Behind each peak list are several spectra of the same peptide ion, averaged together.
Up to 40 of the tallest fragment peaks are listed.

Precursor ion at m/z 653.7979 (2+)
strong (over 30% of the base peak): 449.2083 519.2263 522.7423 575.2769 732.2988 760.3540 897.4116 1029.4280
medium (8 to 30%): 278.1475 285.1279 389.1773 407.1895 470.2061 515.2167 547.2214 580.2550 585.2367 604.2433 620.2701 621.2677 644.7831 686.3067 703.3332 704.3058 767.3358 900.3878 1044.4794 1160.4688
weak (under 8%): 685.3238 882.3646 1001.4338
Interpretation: FDFHGQPAEMK [99%]
Share of listed intensity explained: 92%
Interpreted peaks: y2 at 278.1475 | internal-FH at 285.1279 | y3-H2O at 389.1773 | y3 at 407.1895 | y8(2+) at 449.2083 | internal-FHGQ at 470.2061 | b9(2+) at 515.2167 | a4 at 519.2263 | y9(2+) at 522.7423 | b4 at 547.2214 | y5 at 575.2769 | y10(2+) at 580.2550 | b5 at 604.2433 | prec-H2O(2+) at 644.7831 | y6-H2O at 685.3238 | y6-NH3 at 686.3067 | y6 at 703.3332 | a6 at 704.3058 | b6 at 732.2988 | y7 at 760.3540 | y8 at 897.4116 | b8 at 900.3878 | a9 at 1001.4338 | b9 at 1029.4280 | y9 at 1044.4794 | b10 at 1160.4688

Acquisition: Source organism: Zea mays. Peptides were fragmented with CID.